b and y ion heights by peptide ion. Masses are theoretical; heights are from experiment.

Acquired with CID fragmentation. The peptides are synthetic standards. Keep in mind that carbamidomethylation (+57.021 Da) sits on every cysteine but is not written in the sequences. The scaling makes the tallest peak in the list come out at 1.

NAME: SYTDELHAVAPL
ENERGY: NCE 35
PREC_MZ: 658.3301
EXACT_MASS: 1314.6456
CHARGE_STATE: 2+
m/e                relative abundance ion
229.155            0.34               y2+
251.103            0.01               b2+
300.192            0.24               y3+
304.182            0.01               y6++
352.150            0.01               b3+
399.260            0.01               y4+
459.204            0.01               b8++
467.177            0.01               b4+
470.297            0.01               y5+
508.738            0.01               b9++
533.282            0.02               y10++
544.256            0.01               b10++
592.783            0.07               b11++
596.220            0.01               b5+
607.356            0.02               y6+
614.814            0.01               y11++
709.304            0.01               b6+
720.440            0.01               y7+
846.363            0.01               b7+
849.483            0.01               y8+
917.400            0.01               b8+
964.510            0.02               y9+
1016.468           0.68               b9+
1065.557           0.05               y10+
1087.505           1.00               b10+
1184.558           0.01               b11+

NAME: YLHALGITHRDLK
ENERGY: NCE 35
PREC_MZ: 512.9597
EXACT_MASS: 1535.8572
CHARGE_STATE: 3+
m/e                relative abundance ion
147.113            0.01               y1+
243.129            0.02               b4++
260.197            0.43               y2+
277.155            0.06               b2+
328.182            0.01               b6++
334.696            0.01               y5++
375.224            0.01               y3+
385.219            0.02               y6++
414.214            0.12               b3+
435.248            0.01               b8++
441.761            0.01               y7++
470.272            0.07               y8++
485.251            0.05               b4+
503.777            0.04               b9++
526.814            0.07               y9++
531.325            0.01               y4+
562.333            0.34               y10++
581.828            0.01               b10++
598.335            0.05               b5+
630.862            1.00               y11++
639.341            0.90               b11++
655.356            0.01               b6+
668.384            0.03               y5+
687.404            0.06               y12++
695.883            0.07               b12++
768.440            0.03               b7+
769.432            0.02               y6+
869.488            0.01               b8+
882.516            0.01               y7+
939.537            0.01               y8+
1006.547           0.01               b9+
1052.621           0.01               y9+

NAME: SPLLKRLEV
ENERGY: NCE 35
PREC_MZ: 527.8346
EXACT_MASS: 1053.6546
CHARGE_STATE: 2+
m/e                relative abundance ion
185.092            0.08               b2+
247.129            0.01               y2+
270.181            0.01               b5++
298.176            0.37               b3+
322.708            0.02               y5++
348.232            0.03               b6++
360.213            0.02               y3+
404.774            0.05               b7++
411.260            0.20               b4+
435.792            0.69               y7++
469.295            0.92               b8++
484.319            0.62               y8++
516.314            0.30               y4+
539.355            0.02               b5+
644.409            0.90               y5+
695.456            0.09               b6+
757.493            1.00               y6+
808.540            0.07               b7+
870.577            0.28               y7+
937.583            0.02               b8+
967.630            0.01               y8+

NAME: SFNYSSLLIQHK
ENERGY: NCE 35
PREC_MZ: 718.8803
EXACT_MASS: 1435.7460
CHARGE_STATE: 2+
m/e                relative abundance ion
235.108            0.06               b2+
284.172            0.11               y2+
349.151            0.17               b3+
376.245            0.03               y6++
412.230            0.21               y3+
463.277            0.03               y8++
512.214            0.18               b4+
525.314            0.52               y4+
544.809            0.10               y9++
599.246            0.08               b5+
601.830            0.78               y10++
638.398            0.49               y5+
645.828            0.03               b11++
675.364            0.06               y11++
686.278            0.06               b6+
751.482            0.24               y6+
799.362            0.06               b7+
838.515            0.54               y7+
912.446            0.14               b8+
925.547            1.00               y8+
1025.530           0.09               b9+
1088.610           0.35               y9+
1153.589           0.03               b10+
1202.653           0.35               y10+
1290.648           0.13               b11+
1349.721           0.01               y11+

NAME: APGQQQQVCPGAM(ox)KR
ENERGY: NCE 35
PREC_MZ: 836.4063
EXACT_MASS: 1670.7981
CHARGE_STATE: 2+
m/e                relative abundance ion
303.214            0.03               y2+
354.177            0.09               b4+
418.199            0.01               y7++
450.249            0.03               y3+
467.733            0.01               y8++
482.236            0.06               b5+
521.286            0.04               y4+
578.308            0.04               y5+
595.792            0.01               y10++
610.294            0.07               b6+
675.361            1.00               y6+
723.851            0.14               y12++
738.353            0.14               b7+
749.350            0.04               b14++
752.361            0.77               y13++
800.888            0.27               y14++
934.460            0.29               y8+
997.452            0.33               b9+
1062.518           0.24               y9+
1094.505           0.02               b10+
1151.526           0.03               b11+
1190.577           0.16               y10+
1222.563           0.05               b12+
1318.635           0.13               y11+
1369.599           0.02               b13+
1446.694           0.01               y12+
1497.694           0.14               b14+
1503.715           0.06               y13+